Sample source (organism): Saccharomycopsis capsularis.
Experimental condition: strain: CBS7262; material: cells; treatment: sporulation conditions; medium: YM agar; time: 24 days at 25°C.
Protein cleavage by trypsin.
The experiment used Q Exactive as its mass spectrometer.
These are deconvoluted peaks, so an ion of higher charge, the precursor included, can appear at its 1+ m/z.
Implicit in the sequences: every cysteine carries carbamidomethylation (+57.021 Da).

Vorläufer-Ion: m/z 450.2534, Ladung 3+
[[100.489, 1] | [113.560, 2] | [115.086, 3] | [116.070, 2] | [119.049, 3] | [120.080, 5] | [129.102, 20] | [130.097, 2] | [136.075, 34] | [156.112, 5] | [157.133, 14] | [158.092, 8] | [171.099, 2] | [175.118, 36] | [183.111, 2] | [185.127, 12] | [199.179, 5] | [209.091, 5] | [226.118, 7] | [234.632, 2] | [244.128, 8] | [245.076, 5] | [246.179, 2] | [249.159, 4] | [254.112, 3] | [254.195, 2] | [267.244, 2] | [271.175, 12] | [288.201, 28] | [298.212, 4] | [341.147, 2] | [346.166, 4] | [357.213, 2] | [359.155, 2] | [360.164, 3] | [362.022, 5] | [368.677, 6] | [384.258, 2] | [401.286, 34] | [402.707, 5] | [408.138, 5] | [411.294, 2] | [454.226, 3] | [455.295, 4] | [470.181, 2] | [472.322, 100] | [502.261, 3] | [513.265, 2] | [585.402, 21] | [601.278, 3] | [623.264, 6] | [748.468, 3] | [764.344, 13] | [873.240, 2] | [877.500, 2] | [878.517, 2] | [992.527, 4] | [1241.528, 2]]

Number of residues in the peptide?
Length: 11 residues.

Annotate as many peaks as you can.
- 136.075: imm(Y)
- 157.133: int. LA-CO
- 158.092: y1-NH3
- 175.118: y1
- 185.127: int. LA
- 244.128: int. DK
- 245.076: int. DE
- 271.175: y2-NH3
- 288.201: y2
- 298.212: int. LAL
- 357.213: b3
- 359.155: int. DKD
- 384.258: y3-NH3
- 401.286: y3
- 408.138: int. DEY
- 411.294: int. LALL
- 454.226: b4-H2O
- 455.295: y4-NH3
- 472.322: y4
- 585.402: y5
- 601.278: b5
- 748.468: y6
- 764.344: b6
- 877.500: y7
- 992.527: y8

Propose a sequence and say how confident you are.
- IDKDEYLALLR: near certain, 99%

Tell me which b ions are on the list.
b3, b5 and b6.

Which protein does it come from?
Trehalose-phosphatase (DASC09_004210, A0AAV5QEC4, Saccharomycopsis crataegensis), residues 418 to 428.

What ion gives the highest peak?
The peak at m/z 472.322 is assigned to y4, which represents the last 4 residues (ALLR), charge 1+.

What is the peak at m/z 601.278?
m/z 601.278 = b5; the first 5 residues (IDKDE), charge 1+.